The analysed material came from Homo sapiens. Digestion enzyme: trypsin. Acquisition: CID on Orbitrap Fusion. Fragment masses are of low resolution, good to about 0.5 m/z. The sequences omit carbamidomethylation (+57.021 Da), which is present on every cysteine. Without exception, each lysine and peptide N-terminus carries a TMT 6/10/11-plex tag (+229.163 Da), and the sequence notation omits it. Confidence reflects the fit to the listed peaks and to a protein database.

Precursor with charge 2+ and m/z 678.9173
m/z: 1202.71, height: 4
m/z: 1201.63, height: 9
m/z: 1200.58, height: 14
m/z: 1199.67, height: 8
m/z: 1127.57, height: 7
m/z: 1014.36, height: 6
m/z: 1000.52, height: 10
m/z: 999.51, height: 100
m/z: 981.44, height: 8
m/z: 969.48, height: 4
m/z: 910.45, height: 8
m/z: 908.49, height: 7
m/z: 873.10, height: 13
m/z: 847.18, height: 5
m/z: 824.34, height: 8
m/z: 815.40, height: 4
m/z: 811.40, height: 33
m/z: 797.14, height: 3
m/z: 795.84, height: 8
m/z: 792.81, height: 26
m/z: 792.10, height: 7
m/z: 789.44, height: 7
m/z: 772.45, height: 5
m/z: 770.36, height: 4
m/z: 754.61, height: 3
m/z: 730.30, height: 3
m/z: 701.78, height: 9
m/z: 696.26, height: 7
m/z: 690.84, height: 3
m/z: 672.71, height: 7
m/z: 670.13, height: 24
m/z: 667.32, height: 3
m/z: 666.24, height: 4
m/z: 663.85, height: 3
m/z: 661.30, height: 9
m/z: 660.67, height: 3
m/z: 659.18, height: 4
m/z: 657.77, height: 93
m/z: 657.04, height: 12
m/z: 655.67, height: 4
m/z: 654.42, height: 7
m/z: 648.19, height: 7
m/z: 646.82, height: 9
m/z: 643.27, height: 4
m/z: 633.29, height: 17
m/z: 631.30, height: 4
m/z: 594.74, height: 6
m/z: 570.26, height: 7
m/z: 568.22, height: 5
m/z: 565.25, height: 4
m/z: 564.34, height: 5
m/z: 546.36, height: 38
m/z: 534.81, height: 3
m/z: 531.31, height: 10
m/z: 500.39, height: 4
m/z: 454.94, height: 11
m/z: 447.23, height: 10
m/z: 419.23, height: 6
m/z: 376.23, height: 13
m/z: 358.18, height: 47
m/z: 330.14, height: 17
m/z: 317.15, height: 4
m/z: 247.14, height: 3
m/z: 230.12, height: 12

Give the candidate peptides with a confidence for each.
QPLQDVAK
Confidence: 0.99

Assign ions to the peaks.
330.14 a1, 358.18 b1, 376.23 y1, 447.23 y2, 500.39 y7²⁺, 546.36 y3, 568.22 b3, 643.27 y4-H2O, 661.30 y4, 670.13 p-H2O²⁺, 696.26 b4, 772.45 y5-NH3, 789.44 y5, 811.40 b5, 910.45 b6, 981.44 b7, 999.51 y7, 1000.52 y7 M+1

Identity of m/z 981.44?
The ion observed at m/z 981.44 is b7. It represents the first 7 residues (QPLQDVA), charge 1+.

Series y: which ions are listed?
y1, y2, y3, y4, y5 and y7.

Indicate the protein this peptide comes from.
Regulator of G-protein signaling 6 (RGS6, P49758), residues 375 to 382.